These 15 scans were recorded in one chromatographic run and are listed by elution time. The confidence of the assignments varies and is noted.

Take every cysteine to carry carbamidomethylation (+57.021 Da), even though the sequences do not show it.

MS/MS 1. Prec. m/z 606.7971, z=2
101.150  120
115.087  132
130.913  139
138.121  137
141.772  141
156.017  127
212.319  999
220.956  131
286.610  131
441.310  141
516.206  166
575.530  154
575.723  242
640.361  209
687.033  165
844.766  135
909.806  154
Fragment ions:
640.36	y5
516.21	b7
115.09	a2
Interpretation: AAGDGGSGPPEK(+42.01)K [uncertain]; or AAGDGGSGPPEKK(+42.01) [outside chance]
The fragments leave the site open.

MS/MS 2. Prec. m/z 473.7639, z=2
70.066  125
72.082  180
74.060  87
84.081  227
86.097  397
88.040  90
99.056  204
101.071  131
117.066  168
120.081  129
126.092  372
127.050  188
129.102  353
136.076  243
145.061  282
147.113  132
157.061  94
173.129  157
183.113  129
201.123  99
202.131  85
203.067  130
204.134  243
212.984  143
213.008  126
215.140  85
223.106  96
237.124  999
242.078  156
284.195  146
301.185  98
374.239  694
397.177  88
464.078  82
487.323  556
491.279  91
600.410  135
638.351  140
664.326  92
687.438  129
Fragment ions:
147.11	y1 +K
204.13	y2 +G
374.24	y3 +K(+42.01)
487.32	y4 +I
600.41	y5 +L
687.44	y6 +S
145.06	b2 +GS
129.10	y1-H2O
127.05	b2-H2O
242.08	b3-H2O
117.07	a2
84.08	imm K-NH3
86.10	imm L/I
88.04	imm D
126.09	imm K(ac)-NH3
Interpretation: GSDSLIK(+42.01)GK [secure]
Elemental formula: C40H71N11O15

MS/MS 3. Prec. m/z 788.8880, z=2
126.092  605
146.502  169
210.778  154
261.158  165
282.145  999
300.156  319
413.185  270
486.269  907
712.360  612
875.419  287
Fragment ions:
261.16	y2 +NK
486.27	y4 +PQ
712.36	y6 +PE
875.42	y7 +Y
300.16	b2 +EK(+42.01)
282.15	b2-H2O
413.19	b3-H2O
126.09	imm K(ac)-NH3
Interpretation: EK(+42.01)MATVYPEPQNK [favoured]; or (+42.01)-EKMATVYPEPQNK [outside chance]
The fragments leave the site open.

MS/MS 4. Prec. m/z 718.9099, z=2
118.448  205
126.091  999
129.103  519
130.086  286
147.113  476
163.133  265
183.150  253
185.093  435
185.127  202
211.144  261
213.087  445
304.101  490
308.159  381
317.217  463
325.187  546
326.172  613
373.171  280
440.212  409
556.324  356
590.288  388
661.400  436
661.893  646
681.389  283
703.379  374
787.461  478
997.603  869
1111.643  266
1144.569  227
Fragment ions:
147.11	y1 +K
317.22	y2 +K(+42.01)
787.46	y6
997.60	y8 +PI
1111.64	y9 +N
556.32	y9^2+
661.40	y11^2+ +PL
213.09	b2 +DP
326.17	b3 +L
440.21	b4 +N
129.10	y1-H2O
130.09	y1-NH3
308.16	b3-H2O
185.09	a2
183.15	internal-PL-CO
211.14	internal-PL
325.19	internal-PLN
681.39	internal-PIKQDV
126.09	imm K(ac)-NH3
Interpretation: DPLNPIKQDVK(+42.01)K [probable]; or DPLNPIK(+42.01)QDVKK [outside chance]
The fragments leave the site open.
Elemental formula: C64H109N17O20

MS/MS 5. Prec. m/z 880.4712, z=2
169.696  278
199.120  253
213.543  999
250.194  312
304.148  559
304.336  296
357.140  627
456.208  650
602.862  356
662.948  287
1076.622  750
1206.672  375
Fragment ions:
1076.62	y10
357.14	b3 +(+42.01)-AEN
456.21	b4 +V
Interpretation: (+42.01)-AENVVEPGPPSAKRPK(+42.01) [outside chance]; or (+42.01)-AENVVEPGPPSAK(+42.01)RPK [outside chance]
The fragments leave the site open.

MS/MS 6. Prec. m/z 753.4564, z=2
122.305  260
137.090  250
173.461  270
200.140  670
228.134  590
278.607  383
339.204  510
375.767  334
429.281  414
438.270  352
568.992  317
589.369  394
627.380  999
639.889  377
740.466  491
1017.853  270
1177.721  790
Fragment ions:
429.28	y4
627.38	y6 +PT
740.47	y7 +I
1177.72	y11
589.37	y11^2+
639.89	y12^2+ +T
228.13	b2 +NI
200.14	a2
339.20	internal-PAK(+42.01)
438.27	internal-PAK(+42.01)V
Interpretation: NITPAK(+42.01)VIPTPGKK [probable]
Elemental formula: C69H120N18O19

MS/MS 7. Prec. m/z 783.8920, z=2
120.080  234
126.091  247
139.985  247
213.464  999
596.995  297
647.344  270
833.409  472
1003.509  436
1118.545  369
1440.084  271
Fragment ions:
647.34	y6
833.41	y8 +GE
1003.51	y9 +K(+42.01)
1118.55	y10 +D
120.08	imm F
126.09	imm K(ac)-NH3
Interpretation: FTSLDK(+42.01)GENGTLSR [probable]
Elemental formula: C66H107N19O25

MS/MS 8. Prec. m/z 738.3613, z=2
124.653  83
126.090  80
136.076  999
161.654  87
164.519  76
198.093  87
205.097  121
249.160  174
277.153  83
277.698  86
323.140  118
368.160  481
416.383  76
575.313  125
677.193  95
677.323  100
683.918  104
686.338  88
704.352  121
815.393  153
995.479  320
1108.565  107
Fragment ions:
575.31	y5
704.35	y6 +E
995.48	y8 +YQ
1108.57	y9 +I
205.10	b2 +GF
368.16	b3 +Y
686.34	y6-H2O
815.39	y7-NH3
249.16	internal-YI-CO
277.15	internal-YI
126.09	imm K(ac)-NH3
136.08	imm Y
Interpretation: GFYIYQEGSK(+42.01)NK [favoured]; or GFYIYQEGSKNK(+42.01) [outside chance]
The fragments leave the site open.

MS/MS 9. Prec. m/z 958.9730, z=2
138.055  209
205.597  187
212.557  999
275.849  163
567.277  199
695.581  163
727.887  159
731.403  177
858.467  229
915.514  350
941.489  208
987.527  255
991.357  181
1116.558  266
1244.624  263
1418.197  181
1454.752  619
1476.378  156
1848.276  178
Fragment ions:
858.47	y7
987.53	y8 +E
1116.56	y9 +E
1244.62	y10 +Q
1454.75	y12 +PI
727.89	y12^2+
Interpretation: MTETPIQEEQASIK(+42.01)NR [probable]
Elemental formula: C79H133N23O30S

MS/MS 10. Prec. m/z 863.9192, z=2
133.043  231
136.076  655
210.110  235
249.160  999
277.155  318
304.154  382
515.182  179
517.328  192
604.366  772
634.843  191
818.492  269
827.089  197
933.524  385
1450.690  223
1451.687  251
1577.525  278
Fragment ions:
517.33	y4
604.37	y5 +S
818.49	y7 +TI
933.52	y8 +D
1450.69	y12
277.16	b2 +YI
249.16	a2
133.04	imm C(cam)
136.08	imm Y
1451.69	y12 isotope
Interpretation: YICDNQDTISSK(+42.01)LK [probable]
Elemental formula: C73H119N19O27S

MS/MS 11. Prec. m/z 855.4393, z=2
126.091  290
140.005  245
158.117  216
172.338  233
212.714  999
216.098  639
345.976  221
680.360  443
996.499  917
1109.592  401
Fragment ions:
680.36	y6
996.50	y9 +STQ
1109.59	y10 +I
216.10	b2 +SQ
126.09	imm K(ac)-NH3
Interpretation: SQNTK(+42.01)ISTQLDFASK [probable]
Elemental formula: C73H120N20O27

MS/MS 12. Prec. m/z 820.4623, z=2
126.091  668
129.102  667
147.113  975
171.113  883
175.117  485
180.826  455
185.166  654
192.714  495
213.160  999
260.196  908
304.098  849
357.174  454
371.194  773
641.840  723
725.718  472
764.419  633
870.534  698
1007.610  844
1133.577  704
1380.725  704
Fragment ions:
147.11	y1 +K
260.20	y2 +I
870.53	y7
1007.61	y8 +H
171.11	b2 +IG
371.19	b4 +AE
1380.73	b12
129.10	y1-H2O
185.17	internal-VI-CO
213.16	internal-VI
126.09	imm K(ac)-NH3
Interpretation: IGAEVYHNLK(+42.01)NVIK [probable]
Elemental formula: C75H122N20O21

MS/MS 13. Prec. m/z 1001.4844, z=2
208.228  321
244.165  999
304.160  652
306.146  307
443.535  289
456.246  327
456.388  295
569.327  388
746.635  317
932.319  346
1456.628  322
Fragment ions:
244.17	y2 +PK
456.25	y4 +PD
569.33	y5 +L
306.15	b3 +AAY
Interpretation: AAYFGVYDTAK(+42.01)GM(+15.99)LPDPK [uncertain]

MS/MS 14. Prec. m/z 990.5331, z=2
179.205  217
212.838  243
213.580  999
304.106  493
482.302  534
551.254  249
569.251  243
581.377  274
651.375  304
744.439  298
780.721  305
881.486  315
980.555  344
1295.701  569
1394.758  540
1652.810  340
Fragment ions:
482.30	y4
581.38	y5 +V
744.44	y6 +Y
881.49	y7 +H
980.56	y8 +V
1295.70	y11 +DTV
1394.76	y12 +V
569.25	b6-NH3
Interpretation: GVTDNVVDTVVHYVPLPR [probable]
Elemental formula: C89H142N24O27

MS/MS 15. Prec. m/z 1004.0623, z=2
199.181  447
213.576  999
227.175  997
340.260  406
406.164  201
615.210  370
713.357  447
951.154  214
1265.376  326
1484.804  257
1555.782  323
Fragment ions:
713.36	y6
227.18	b2 +IL
340.26	b3 +L
199.18	a2
Interpretation: ILLISEDLK(+42.01)NIGNTFFK [uncertain]

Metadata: The biological source of the sample is Mus musculus. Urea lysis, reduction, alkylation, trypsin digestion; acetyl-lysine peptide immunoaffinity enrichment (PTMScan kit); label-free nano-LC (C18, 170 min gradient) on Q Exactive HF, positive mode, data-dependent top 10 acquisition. Recorded for this sample: strain: 3T3-L1; material: differentiating adipocyte cells; extract: acetyl-lysine peptide immunoaffinity enrichment. The peptides come from proteins digested with trypsin. Measured on Q Exactive HF.